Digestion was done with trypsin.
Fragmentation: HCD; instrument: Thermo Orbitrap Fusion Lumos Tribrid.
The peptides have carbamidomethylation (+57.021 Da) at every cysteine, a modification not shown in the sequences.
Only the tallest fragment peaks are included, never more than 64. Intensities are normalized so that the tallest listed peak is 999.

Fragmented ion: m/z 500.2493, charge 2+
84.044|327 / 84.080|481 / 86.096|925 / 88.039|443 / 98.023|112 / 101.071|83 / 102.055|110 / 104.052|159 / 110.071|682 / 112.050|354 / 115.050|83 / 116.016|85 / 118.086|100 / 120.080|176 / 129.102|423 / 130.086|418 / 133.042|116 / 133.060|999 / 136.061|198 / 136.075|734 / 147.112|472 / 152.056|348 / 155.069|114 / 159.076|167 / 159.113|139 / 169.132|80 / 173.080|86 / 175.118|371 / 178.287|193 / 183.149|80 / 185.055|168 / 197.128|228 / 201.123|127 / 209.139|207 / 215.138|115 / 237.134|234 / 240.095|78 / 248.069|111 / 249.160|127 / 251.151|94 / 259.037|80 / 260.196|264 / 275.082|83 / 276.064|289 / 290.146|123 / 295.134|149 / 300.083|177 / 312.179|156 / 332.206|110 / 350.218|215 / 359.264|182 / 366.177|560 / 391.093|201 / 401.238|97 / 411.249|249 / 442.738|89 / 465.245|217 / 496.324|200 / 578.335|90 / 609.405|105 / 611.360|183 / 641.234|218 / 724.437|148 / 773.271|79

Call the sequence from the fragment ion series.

Charge 2+ and m/z 500.2493 put the neutral mass of the precursor at 998.484 Da.

y ladder, starting at 19.018 for water plus a proton, read from the C-terminus:
y1 147.112: +128.094 = K
y2 260.196: +113.084 = L/I
y3 359.264: +99.068 = V
y4 496.324: +137.060 = H
y5 609.405: +113.081 = L/I
y6 724.437: +115.032 = D
Subtracting the last y ion from MH+: 275.05 = a gap that could be C(+57.02) + D

b series from the N-terminal end, starting value H+ (1.007):
b2 276.064: +275.057 = a gap that could be C(+57.02) + D
b3 391.093: +115.029 = D
b5 641.234: +250.141 = a gap that could be H + L/I
Mass difference, last b ion to MH+ minus H2O: 340.25 = a stretch that the mass alone does not identify

Combined: [275.057 Da]DLHVLK. These steps give only the mass of each gap. L stands for leucine or isoleucine, which have the same mass.

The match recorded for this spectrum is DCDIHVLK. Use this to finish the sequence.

Gap 275.057 -> DC(cam) (275.058)
The peptide's calculated mass is 998.486 Da.

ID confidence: near certain, 99%
Fragment ions: 84.080 -> imm K-NH3, 86.096 -> imm L/I, 88.039 -> a1, 110.071 -> imm H, 129.102 -> y1-H2O, 130.086 -> y1-NH3, 133.042 -> imm C(cam), 147.112 -> y1, 248.069 -> a2, 260.196 -> y2, 276.064 -> b2, 350.218 -> internal IHV, 359.264 -> y3, 366.177 -> internal DIH, 391.093 -> b3, 442.738 -> y7 2+, 465.245 -> internal DIHV, 496.324 -> y4, 609.405 -> y5, 641.234 -> b5, 724.437 -> y6